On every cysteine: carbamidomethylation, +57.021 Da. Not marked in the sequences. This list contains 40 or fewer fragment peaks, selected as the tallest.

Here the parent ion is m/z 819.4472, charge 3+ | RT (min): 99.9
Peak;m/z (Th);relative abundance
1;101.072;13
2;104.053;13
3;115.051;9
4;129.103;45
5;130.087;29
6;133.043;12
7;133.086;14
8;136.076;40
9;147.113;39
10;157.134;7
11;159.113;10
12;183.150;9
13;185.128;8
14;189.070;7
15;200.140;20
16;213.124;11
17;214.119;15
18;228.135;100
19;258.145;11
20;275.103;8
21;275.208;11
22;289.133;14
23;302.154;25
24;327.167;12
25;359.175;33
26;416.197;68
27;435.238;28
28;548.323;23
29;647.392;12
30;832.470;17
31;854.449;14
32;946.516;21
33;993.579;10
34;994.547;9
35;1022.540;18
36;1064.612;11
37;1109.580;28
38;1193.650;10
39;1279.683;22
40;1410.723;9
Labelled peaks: 101.072 [Q immonium], 129.103 [y_1-18], 130.087 [y_1-17], 136.076 [Y immonium], 147.113 [y_1], 185.128 [a_2], 213.124 [b_2], 258.145 [y_2-18], 327.167 [b_3], 854.449 [b_8], 993.579 [y_8], 994.547 [a_10], 1022.540 [b_10], 1064.612 [y_9], 1193.650 [y_10]
Call: (ac)-AVNLSRNGPALQEAYVRVVTEK (prob. 0.90)
Chemical formula: C107H178N32O34
Theoretical neutral mass: 2455.3183 Da
Error: +0.6 ppm
Bonds covered: 8 of 21
Protein match: Drebrin-like protein (Dbnl, Q62418)
Stretches of unproven order: A1-V2, L4-G8, P9-A10, L11-Q12, Y15-E21

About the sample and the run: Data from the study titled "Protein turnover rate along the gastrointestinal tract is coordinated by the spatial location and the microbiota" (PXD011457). The sample was obtained from Mus musculus. The study measures protein turnover and expression of intestinal epithelial cell proteins in mice by in vivo stable isotope labelling over time. Five intestinal segments are compared, and germ-free mice are compared with conventionally raised mice. The protein sample was treated with trypsin for digestion. Fragmentation mode: HCD.